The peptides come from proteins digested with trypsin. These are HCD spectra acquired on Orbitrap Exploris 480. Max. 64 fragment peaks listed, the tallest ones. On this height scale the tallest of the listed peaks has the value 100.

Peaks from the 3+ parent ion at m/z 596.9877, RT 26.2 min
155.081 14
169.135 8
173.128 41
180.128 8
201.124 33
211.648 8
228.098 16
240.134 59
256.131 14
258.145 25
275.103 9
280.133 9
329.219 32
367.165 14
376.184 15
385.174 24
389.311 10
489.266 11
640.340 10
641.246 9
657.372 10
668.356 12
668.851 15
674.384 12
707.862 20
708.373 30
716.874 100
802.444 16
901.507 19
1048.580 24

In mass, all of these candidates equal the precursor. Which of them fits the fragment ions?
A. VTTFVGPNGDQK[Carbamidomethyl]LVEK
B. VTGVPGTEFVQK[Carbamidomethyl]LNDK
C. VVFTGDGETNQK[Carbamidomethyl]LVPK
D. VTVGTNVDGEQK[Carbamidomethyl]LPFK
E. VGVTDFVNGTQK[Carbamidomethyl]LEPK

Option B: VTGVPGTEFVQK[Carbamidomethyl]LNDK. b and y ions with a match: 2 for A, 10 for B, 0 for C, 2 for D and 1 for E.

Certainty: 90%
Annotation:
  376.184 y3
  489.266 y4
  674.384 y5
  802.444 y6
  901.507 y7
  1048.580 y8
  668.356 y11^2
  716.874 y12^2
  201.124 b2
  258.145 b3
  240.134 b3-18
  173.128 a2
  155.081 PG internal
  256.131 PGT internal
  385.174 PGTE internal